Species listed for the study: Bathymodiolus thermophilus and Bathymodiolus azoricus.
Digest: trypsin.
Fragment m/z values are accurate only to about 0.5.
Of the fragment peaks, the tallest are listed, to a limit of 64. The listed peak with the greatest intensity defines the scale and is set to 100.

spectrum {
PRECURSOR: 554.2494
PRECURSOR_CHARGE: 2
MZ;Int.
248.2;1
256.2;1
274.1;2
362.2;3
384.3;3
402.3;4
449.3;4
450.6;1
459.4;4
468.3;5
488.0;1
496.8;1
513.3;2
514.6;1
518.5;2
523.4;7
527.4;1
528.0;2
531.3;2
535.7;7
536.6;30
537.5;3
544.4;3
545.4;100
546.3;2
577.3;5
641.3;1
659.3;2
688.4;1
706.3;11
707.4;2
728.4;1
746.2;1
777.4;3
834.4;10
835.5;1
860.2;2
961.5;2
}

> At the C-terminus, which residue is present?
Lysine (K).

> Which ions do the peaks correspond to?
y3: 362.2
y4: 449.3
y5: 577.3
y6: 706.3
y7: 777.4
y8: 834.4
y9(2+): 468.3
b5: 402.3
b10: 961.5
y9-H2O(2+): 459.4
b5-H2O: 384.3
b6-H2O: 513.3
precursor-H2O(2+): 545.4
y6 M+1: 707.4
y8 M+1: 835.5

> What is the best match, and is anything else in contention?
* DGTGAEQSNTK (0.99)